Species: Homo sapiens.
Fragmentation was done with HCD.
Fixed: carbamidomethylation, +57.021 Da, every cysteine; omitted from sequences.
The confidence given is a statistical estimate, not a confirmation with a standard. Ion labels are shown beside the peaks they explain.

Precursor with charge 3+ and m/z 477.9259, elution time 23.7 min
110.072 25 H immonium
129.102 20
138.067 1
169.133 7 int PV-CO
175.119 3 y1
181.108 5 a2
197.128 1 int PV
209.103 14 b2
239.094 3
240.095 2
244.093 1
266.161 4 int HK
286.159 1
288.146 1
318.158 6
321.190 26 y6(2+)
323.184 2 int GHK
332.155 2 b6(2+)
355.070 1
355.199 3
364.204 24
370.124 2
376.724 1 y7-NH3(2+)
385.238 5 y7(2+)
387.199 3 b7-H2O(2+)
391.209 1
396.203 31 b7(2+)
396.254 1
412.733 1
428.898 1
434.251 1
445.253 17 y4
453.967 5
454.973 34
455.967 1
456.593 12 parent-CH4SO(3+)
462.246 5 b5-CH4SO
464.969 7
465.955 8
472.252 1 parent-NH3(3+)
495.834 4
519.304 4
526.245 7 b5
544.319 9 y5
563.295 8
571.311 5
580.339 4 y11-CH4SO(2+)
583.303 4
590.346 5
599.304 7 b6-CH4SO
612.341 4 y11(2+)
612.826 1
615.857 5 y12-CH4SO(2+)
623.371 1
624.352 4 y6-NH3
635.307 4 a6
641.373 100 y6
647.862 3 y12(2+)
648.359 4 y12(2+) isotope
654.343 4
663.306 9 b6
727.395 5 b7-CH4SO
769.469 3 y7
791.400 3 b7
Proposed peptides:
#1 HAM(+15.99)LGHKPVGVNR | 99%
Explained intensity: 67% | Bonds covered: 8 of 12 | Organism: Homo sapiens | Order not shown by the fragments: M3-G5, G10-N12